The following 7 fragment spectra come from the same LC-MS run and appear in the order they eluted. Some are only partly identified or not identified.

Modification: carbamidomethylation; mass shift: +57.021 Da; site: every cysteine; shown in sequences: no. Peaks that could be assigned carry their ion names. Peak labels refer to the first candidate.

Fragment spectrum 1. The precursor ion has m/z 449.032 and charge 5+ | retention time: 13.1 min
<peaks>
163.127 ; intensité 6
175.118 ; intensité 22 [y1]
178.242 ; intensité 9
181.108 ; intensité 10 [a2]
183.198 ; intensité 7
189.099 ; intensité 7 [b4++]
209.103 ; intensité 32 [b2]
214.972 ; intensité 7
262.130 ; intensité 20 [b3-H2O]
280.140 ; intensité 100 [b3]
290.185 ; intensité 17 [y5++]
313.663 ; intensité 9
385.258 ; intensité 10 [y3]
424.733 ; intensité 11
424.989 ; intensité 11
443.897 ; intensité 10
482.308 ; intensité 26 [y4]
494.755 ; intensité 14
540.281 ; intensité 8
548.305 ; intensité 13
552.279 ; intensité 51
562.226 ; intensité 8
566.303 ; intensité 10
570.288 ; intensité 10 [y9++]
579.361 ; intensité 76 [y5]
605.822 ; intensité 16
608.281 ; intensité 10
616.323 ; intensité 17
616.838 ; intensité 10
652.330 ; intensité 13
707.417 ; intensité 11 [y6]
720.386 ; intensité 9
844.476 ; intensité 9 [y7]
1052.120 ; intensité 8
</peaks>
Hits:
1. HAAPAPSAKSSPS(+79.97)KHQPPPIR, 0.40
2. HAAPAPSAKSS(+79.97)PSKHQPPPIR, 0.35
3. HAAPAPSAKS(+79.97)SPSKHQPPPIR, 0.15
4. HAAPAPS(+79.97)AKSSPSKHQPPPIR, 0.10

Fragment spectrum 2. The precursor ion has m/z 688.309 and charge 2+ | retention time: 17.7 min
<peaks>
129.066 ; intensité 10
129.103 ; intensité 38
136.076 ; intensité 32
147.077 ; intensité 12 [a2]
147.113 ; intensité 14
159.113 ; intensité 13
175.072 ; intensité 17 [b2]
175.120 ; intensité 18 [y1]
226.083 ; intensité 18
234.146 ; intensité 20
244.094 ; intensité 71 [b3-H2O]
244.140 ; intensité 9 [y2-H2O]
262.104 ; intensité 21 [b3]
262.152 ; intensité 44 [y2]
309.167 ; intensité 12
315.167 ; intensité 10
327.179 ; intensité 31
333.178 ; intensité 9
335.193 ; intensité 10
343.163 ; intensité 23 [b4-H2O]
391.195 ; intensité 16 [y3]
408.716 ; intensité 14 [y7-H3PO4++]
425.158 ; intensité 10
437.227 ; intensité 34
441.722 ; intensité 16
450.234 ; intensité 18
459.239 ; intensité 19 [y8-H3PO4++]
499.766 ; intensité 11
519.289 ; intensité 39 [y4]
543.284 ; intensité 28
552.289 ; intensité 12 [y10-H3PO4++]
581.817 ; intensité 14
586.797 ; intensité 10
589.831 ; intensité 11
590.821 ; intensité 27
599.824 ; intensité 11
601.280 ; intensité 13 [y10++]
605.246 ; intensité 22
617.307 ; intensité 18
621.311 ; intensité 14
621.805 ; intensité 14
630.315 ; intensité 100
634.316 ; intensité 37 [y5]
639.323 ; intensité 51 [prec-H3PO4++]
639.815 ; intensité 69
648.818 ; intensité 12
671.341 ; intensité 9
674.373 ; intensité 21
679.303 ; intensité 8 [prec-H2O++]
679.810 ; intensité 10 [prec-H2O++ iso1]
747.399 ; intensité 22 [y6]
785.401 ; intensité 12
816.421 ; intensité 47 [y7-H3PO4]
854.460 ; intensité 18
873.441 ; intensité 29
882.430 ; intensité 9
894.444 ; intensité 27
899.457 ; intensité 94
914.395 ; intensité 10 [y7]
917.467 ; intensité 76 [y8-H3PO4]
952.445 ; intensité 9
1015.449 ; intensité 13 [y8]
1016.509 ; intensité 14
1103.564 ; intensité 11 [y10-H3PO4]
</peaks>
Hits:
1. SSSVTS(+79.97)IDKESR, 0.99
Calculated monoisotopic mass: 1374.6028 Da
Bonds covered: 10 of 11

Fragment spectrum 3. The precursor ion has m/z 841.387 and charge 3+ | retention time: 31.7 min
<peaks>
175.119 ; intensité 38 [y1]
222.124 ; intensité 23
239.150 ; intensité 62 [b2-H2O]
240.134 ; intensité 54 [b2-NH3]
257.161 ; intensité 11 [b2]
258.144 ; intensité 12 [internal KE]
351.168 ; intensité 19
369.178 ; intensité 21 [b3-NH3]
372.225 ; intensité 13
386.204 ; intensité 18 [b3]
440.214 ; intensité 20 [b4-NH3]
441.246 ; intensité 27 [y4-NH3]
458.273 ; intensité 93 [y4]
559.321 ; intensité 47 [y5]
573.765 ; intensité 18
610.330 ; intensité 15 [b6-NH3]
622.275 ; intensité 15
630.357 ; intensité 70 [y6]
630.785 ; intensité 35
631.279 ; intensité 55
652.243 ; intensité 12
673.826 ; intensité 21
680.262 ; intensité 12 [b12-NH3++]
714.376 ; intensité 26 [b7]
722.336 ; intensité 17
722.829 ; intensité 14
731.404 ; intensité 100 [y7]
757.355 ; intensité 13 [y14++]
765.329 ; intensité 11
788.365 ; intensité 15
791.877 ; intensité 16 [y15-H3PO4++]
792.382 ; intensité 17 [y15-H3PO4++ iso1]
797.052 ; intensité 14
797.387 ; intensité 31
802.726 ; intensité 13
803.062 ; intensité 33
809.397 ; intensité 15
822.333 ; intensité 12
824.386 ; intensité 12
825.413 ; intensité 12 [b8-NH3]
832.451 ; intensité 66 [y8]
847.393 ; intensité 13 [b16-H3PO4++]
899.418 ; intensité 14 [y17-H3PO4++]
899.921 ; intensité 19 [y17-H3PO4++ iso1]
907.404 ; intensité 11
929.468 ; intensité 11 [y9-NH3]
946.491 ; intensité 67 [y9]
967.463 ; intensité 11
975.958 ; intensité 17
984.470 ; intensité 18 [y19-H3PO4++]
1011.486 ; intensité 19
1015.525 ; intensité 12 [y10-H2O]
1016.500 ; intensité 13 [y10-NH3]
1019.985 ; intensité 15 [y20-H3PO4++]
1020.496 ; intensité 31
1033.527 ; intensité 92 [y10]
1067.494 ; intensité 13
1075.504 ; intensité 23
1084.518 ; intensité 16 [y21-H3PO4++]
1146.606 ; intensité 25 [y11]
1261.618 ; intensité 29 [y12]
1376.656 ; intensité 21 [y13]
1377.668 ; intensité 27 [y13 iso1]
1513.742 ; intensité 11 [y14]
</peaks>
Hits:
1. QKEAGLSQS(+79.97)HDDLSNTTATPSVR, 0.98
Calculated monoisotopic mass: 2521.1446 Da
Bonds covered: 15 of 22

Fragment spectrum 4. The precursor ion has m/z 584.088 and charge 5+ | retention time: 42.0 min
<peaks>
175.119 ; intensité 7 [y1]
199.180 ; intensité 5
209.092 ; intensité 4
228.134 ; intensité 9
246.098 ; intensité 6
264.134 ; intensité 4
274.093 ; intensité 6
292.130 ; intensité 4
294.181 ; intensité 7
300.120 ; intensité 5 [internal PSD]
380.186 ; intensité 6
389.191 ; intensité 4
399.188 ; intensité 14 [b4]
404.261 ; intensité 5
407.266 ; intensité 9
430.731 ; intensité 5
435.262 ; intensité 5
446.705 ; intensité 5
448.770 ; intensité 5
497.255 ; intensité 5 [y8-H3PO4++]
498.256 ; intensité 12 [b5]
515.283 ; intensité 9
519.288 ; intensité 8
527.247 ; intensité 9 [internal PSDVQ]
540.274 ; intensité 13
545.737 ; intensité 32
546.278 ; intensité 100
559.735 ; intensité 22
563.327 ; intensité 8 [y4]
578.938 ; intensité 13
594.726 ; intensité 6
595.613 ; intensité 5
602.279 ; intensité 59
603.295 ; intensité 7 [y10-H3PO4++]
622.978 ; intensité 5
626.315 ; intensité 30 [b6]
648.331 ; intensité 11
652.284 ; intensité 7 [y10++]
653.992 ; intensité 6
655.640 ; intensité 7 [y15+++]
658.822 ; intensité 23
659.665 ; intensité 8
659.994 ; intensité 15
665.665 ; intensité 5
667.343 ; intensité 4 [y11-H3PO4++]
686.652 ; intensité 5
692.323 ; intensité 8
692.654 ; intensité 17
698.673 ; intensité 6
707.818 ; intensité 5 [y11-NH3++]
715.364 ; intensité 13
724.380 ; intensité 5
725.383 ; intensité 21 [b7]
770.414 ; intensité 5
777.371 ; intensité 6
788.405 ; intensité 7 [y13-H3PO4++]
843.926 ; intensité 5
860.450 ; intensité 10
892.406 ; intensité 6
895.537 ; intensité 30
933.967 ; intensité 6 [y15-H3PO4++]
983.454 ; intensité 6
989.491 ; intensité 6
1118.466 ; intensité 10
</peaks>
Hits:
1. VPSDVQVVQYQELKPDHSHS(+79.97)PYKR, 0.70
2. VPSDVQVVQYQELKPDHS(+79.97)HSPYKR, 0.20

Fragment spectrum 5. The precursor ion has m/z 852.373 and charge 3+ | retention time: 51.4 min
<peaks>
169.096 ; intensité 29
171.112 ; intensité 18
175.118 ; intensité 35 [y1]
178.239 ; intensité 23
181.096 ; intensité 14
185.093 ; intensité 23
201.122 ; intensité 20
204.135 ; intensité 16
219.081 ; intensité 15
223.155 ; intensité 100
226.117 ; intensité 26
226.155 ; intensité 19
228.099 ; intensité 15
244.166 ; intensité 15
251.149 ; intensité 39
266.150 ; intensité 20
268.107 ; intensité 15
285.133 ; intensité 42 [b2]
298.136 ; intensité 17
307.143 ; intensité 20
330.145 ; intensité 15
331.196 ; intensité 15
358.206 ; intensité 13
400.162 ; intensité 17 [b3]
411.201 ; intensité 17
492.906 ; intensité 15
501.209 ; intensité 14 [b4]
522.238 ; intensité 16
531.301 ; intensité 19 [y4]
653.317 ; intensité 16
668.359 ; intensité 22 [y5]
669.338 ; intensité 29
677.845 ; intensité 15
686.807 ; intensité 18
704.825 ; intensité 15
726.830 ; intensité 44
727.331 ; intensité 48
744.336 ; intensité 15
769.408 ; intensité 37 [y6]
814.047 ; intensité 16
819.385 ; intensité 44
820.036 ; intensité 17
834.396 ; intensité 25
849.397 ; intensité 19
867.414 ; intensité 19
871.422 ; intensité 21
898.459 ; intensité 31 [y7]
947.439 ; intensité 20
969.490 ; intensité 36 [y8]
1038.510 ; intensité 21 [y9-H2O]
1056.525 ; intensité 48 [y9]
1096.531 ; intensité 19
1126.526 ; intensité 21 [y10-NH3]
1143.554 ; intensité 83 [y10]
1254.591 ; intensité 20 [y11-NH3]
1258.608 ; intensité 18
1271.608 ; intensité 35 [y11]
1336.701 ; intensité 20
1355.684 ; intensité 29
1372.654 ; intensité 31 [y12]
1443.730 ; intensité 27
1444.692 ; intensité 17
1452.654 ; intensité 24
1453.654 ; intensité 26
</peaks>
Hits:
1. FHDTSS(+79.97)PLM(+15.99)ATQSSAETHWAVR, 0.65
2. FHDTS(+79.97)SPLM(+15.99)ATQSSAETHWAVR, 0.30

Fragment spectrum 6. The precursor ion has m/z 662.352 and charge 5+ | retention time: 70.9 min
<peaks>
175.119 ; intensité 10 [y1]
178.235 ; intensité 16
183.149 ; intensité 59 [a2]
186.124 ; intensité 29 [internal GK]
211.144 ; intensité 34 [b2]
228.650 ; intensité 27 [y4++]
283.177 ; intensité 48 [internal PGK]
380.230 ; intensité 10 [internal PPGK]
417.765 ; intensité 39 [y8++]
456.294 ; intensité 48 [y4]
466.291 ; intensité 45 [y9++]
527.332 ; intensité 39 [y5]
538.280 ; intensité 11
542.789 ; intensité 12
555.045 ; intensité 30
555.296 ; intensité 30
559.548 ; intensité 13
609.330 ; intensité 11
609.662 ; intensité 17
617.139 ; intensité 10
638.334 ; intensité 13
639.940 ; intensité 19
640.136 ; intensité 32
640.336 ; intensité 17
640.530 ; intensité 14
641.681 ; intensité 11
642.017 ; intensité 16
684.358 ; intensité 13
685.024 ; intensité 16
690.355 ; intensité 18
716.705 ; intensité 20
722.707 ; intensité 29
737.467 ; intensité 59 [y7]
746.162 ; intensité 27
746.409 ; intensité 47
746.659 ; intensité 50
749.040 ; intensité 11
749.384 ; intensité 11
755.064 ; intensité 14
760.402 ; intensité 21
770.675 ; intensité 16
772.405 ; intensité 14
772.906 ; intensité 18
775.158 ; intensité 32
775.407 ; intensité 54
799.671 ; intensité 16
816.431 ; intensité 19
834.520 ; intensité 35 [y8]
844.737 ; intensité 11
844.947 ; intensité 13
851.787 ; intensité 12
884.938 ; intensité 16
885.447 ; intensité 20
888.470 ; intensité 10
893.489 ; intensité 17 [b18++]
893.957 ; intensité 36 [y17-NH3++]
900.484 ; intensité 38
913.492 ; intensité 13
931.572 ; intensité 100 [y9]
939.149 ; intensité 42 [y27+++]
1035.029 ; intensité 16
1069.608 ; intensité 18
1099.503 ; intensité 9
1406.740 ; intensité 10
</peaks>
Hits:
1. LPPGKPGVGDVSRPFSPPIHS(+79.97)SSPPPIAPLAR, 0.30
2. LPPGKPGVGDVSRPFSPPIHSSS(+79.97)PPPIAPLAR, 0.25
3. LPPGKPGVGDVSRPFS(+79.97)PPIHSSSPPPIAPLAR, 0.20
4. LPPGKPGVGDVSRPFSPPIHSS(+79.97)SPPPIAPLAR, 0.10

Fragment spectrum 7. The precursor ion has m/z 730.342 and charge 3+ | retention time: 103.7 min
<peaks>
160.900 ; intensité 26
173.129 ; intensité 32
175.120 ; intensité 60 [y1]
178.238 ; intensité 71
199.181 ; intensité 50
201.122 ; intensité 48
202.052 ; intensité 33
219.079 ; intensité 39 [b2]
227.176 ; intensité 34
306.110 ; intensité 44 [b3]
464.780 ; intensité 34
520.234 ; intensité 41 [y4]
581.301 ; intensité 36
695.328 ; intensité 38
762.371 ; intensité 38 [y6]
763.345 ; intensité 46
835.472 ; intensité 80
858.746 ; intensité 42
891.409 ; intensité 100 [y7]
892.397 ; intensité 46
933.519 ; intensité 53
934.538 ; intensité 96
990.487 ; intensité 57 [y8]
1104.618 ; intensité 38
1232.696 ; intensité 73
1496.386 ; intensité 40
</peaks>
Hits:
1. AM(+15.99)SIAS(+79.97)ILTNTVEELEESR, 0.50
2. AM(+15.99)SIASILT(+79.97)NTVEELEESR, 0.20
3. AM(+15.99)S(+79.97)IASILTNTVEELEESR, 0.10
4. AM(+15.99)SIASILTNT(+79.97)VEELEESR, 0.05

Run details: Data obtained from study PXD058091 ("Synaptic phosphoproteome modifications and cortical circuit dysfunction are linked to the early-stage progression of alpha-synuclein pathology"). This one is from Mus musculus. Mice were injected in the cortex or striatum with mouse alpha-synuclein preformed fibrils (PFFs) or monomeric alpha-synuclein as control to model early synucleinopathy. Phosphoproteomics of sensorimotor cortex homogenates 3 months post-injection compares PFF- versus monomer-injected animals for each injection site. Sample details: strain: C57; material: sensorimotor cortex homogenate; treatment: alpha-synuclein preformed fibrils; time: 3 months post-injection; extract: phosphopeptide enrichment (PolyMAC). Peptides were produced with trypsin as the protease. Which instrument and fragmentation? Orbitrap Fusion Lumos and HCD.